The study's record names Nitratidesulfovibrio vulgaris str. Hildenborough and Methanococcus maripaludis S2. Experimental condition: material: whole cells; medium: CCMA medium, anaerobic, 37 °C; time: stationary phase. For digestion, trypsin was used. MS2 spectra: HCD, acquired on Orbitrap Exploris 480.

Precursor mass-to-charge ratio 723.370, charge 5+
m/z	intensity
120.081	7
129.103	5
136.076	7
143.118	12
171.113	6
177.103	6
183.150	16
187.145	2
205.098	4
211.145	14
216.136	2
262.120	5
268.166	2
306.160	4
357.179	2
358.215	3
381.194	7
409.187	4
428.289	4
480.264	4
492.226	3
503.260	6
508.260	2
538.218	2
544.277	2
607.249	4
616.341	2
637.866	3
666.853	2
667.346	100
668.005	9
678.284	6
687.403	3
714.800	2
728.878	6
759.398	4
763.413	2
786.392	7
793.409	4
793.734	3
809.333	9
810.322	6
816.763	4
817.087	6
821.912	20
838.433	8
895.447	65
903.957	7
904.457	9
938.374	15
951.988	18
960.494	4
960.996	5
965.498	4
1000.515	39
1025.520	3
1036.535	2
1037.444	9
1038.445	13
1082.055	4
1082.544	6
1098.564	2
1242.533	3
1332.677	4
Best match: SKIVATSYDAEATLNELMGTGKPHYTAFISGPSR (very high, 99%)
Chemical formula: C159H250N42O52S
Explained intensity: 32%
Bond coverage: 17 of 33
Protein: LUD domain-containing protein (DVU_3032, Q726S4)
Labelled peaks: 503.260 (y5), 616.341 (y6), 763.413 (y7), 1098.564 (y10), 1332.677 (y12), 759.398 (y14++), 838.433 (y16++), 960.494 (y18++), 1082.055 (y20++), 816.763 (y23+++), 216.136 (b2), 428.289 (b4), 687.403 (b7), 965.498 (b9), 1036.535 (b10), 903.957 (b17++), 793.409 (b23+++), 951.988 (y18-NH3++), 895.447 (b17-NH3++), 357.179 (internal LNE), 120.081 (Imm-F), 136.076 (Imm-Y), 904.457 (b17++ isotope), 960.996 (y18++ isotope)
Likely co-fragmented peptide: GFGFVEMADADMR/2 at m/z 723.32, with 205.098 (b2), 262.120 (b3), 306.160 (y2), 409.187 (b4), 492.226 (y4), 508.260 (b5), 607.249 (y5), 809.333 (y7), 938.374 (y8), 1037.444 (y9)